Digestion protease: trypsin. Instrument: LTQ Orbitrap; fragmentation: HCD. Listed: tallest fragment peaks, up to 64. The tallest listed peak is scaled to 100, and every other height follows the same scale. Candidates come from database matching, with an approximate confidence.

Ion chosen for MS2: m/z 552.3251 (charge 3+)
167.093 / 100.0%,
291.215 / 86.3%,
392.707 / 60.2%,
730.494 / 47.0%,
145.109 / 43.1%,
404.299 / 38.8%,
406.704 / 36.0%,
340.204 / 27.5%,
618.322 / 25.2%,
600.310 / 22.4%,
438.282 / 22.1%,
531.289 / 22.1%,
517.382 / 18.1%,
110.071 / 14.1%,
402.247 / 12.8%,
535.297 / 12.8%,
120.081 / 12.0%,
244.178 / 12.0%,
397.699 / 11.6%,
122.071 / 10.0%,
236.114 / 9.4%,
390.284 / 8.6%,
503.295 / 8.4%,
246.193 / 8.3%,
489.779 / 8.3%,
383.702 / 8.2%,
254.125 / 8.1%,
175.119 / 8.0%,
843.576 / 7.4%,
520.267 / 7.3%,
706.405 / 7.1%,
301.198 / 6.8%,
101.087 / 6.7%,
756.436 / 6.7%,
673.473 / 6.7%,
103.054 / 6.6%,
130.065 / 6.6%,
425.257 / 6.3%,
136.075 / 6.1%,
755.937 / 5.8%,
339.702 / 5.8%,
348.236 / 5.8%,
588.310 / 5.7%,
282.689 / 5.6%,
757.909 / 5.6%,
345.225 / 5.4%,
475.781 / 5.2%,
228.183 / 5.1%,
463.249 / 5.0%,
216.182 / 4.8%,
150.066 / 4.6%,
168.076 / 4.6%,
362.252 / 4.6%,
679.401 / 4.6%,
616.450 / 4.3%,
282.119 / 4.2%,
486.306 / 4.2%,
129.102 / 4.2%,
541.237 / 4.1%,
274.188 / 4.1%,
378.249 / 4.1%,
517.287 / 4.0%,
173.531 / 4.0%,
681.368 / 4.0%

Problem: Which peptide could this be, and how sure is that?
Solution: (itraq4)-VTGESH(cam)IGGVLLK(itraq4)
Confidence: 90%

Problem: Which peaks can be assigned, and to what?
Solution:
291.215 → y1
404.299 → y2
517.382 → y3
616.450 → y4
673.473 → y5
730.494 → y6
843.576 → y7
706.405 → y12^2
244.178 → b1
345.225 → b2
402.247 → b3
531.289 → b4
618.322 → b5
406.704 → b6^2
463.249 → b7^2
520.267 → b9^2
274.188 → y1-17
600.310 → b5-18
397.699 → b6-18^2
216.182 → a1
503.295 → a4
254.125 → SH(cam)-28 internal
282.119 → SH(cam) internal
110.071 → imm. H
145.109 → whole tag

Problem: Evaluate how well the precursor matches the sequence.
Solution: The m/z calculates to 552.3292, so the error is -7.4 ppm.